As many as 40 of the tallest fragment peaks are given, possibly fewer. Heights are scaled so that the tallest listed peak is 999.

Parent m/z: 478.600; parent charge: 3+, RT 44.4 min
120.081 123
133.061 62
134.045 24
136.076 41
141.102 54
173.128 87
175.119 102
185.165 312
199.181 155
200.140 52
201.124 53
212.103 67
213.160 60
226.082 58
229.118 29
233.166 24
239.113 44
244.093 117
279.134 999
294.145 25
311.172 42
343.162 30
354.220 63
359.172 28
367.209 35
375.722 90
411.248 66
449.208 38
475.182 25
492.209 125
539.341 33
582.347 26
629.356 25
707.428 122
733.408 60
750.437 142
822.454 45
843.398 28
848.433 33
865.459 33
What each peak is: y1 +R 175.119, y3 +VH 411.248, y4 +K(carb) 582.347, y6 +PA 750.437, y6²⁺ 375.722, y7 +D 865.459, b2 +LV 213.160, y6-NH3 733.408, y6-NH3²⁺ 367.209, y7-NH3 848.433, a2 185.165, internal VEN 343.162
Suggested sequence: LVENIDPAK(carb)VHR, 0.85; else something else, 0.15
Chemical formula: C62H104N20O19
Matched intensity: 28%
Backbone bonds with an ion: 6 of 11
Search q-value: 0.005
Protein: Dynein (PTSG_01256, F2TZT8)
Organism: Salpingoeca rosetta
Neutral mass: 1432.778 Da

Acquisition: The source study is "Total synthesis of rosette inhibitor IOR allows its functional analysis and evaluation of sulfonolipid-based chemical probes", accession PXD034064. Proteolysis was carried out with trypsin.